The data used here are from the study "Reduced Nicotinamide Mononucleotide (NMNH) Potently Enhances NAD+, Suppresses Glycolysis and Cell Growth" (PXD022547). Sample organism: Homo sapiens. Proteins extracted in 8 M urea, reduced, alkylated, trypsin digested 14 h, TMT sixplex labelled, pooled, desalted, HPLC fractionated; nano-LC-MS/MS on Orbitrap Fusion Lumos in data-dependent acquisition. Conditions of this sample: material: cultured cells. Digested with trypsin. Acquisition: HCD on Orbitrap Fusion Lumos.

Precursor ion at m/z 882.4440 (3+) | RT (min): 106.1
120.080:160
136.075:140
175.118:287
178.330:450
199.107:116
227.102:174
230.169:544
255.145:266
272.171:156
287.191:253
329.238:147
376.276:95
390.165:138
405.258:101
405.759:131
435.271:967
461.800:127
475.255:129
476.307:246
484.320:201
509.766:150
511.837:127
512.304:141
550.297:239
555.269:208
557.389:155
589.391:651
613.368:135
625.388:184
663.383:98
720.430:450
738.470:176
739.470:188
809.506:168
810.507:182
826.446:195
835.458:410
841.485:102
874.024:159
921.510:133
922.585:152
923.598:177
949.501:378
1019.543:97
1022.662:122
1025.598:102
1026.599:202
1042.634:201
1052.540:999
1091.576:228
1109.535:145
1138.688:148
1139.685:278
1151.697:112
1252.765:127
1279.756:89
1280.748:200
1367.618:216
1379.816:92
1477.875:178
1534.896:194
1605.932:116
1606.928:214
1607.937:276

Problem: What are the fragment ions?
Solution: 175.118 is y1, 435.271 is y3, 550.297 is y4, 663.383 is y5, 826.446 is y6, 1052.540 is y8, 329.238 is b1, 476.307 is b2, 589.391 is b3, 720.430 is b4, 835.458 is b5, 949.501 is b6, 1109.535 is b7, 1367.618 is b9, 921.510 is a6, 199.107 is internal-PE-CO, 227.102 is internal-PE, 390.165 is internal-PEY, 120.080 is imm F, 136.075 is imm Y, 230.169 is tag ion

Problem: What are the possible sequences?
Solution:
1) [TMT6plex]-VFIMDNC[Carbamidomethyl]EELIPEYLN[Deamidated]FIR | 99%